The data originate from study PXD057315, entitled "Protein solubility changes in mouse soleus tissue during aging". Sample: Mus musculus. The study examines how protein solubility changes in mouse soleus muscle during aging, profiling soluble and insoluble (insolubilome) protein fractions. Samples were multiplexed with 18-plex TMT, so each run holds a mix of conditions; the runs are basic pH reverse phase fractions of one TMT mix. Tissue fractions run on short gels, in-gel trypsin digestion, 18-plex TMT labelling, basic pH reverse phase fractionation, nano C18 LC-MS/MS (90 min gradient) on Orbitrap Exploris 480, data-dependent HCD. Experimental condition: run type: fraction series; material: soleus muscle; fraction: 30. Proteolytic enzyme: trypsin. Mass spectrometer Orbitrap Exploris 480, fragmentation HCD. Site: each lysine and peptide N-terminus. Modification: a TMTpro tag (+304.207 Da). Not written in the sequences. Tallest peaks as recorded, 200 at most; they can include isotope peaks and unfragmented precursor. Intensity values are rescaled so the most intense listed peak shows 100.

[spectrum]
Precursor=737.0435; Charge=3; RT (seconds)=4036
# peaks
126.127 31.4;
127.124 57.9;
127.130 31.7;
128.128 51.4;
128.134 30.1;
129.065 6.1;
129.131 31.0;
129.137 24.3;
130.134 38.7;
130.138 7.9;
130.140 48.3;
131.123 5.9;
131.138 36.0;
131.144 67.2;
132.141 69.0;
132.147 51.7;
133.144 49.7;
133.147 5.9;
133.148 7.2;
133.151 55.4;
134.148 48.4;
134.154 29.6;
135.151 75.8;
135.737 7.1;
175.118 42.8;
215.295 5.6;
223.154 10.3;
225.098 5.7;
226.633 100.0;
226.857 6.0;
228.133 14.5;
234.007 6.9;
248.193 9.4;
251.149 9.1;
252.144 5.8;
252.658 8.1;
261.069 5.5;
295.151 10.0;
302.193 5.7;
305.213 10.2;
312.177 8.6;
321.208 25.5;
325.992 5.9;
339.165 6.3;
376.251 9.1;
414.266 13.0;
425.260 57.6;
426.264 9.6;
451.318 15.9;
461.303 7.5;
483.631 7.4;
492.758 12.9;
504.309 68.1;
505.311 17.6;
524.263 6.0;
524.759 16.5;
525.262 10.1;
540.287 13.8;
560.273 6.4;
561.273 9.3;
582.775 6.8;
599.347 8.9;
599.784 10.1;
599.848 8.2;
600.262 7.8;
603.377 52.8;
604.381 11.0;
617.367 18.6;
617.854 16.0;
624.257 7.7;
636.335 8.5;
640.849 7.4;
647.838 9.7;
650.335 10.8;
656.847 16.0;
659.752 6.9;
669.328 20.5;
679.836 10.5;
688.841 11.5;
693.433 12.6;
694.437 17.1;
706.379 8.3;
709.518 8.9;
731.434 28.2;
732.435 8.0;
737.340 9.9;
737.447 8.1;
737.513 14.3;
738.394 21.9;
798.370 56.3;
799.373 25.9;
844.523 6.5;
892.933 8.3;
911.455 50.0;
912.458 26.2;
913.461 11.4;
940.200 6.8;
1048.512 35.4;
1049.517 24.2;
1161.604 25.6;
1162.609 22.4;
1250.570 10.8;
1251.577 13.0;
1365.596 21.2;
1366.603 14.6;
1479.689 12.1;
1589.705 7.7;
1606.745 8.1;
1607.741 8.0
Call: AQVQLDSDHLEEDIHR
Conf.: 0.99
Other possibilities: none found
Modified residues: only the fixed ones | Monoisotopic mass: 2208.1096 Da | Mass error: -0.4 ppm | Matched intensity: 74% | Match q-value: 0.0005 | From protein: Neurofilament medium polypeptide (Nefm, P08553) | Neutral mass: 2208.109 Da | Order not fixed by the main ion series: S7-D8
Peak assignments: reporter (135.151), reporter (132.141), b2 (504.309), reporter (131.144), reporter (127.124), y3 (425.260), y6 (798.370), reporter (133.151), b3 (603.377), reporter (132.147), reporter (128.128), y7 (911.455), reporter (133.144), reporter (134.148), reporter (130.140), y1 (175.118), reporter (130.134), reporter (131.138), y8 (1048.512), reporter (127.130), reporter (126.127), reporter (129.131), reporter (128.134), reporter (134.154), b4 (731.434), y7 M+1 (912.458), y6 M+1 (799.373), b8 (1161.604), reporter (129.137), y8 M+1 (1049.517), b8 M+1 (1162.609), y11 (1365.596), y5 (669.328), b2 M+1 (505.311), y8^2 (524.759), y11 M+1 (1366.603), internal QV (228.133), y4 (540.287), y10 M+1 (1251.577), y7 M+2 (913.461), b3 M+1 (604.381), y10 (1250.570), internal HL-CO (223.154), intact tag (305.213), y8^2 M+1 (525.262), y2-NH3 (295.151), y3 M+1 (426.264), internal HL (251.149), b1 (376.251), y2 (312.177), b13^2 (892.933), b10^2 (706.379), y13 (1606.745), b4 M+1 (732.435), y13 M+1 (1607.741), reporter (130.138), y13-NH3 (1589.705), reporter (133.148), b5 (844.523), reporter (133.147)